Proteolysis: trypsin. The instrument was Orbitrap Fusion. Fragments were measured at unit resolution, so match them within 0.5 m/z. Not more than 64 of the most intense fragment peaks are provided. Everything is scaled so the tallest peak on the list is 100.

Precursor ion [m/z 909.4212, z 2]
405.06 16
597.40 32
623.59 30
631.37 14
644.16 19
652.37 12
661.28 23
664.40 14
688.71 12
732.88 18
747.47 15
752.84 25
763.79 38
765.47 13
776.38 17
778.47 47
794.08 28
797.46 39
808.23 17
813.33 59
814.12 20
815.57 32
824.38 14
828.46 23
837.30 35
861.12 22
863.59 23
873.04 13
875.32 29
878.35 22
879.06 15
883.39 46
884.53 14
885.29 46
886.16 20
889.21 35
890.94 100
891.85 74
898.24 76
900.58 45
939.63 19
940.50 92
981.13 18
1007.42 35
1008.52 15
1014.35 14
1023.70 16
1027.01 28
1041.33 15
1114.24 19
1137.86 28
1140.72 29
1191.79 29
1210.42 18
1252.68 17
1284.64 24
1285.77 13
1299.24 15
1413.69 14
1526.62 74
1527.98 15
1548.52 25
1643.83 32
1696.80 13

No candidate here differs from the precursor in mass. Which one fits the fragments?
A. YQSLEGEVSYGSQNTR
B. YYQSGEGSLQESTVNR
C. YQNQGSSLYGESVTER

Result: C, YQNQGSSLYGESVTER.

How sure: 0.99
Labelled peaks:
405.06,y3 +TER
940.50,y8
1140.72,y10 +SL
1284.64,y12 +GS
1526.62,y14 +NQ
763.79,y14²⁺
765.47,b7
878.35,b8 +L
1413.69,b13
1643.83,b15 +TE
661.28,b6-NH3
747.47,b7-H2O
900.58,precursor-H2O²⁺
1285.77,y12 M+1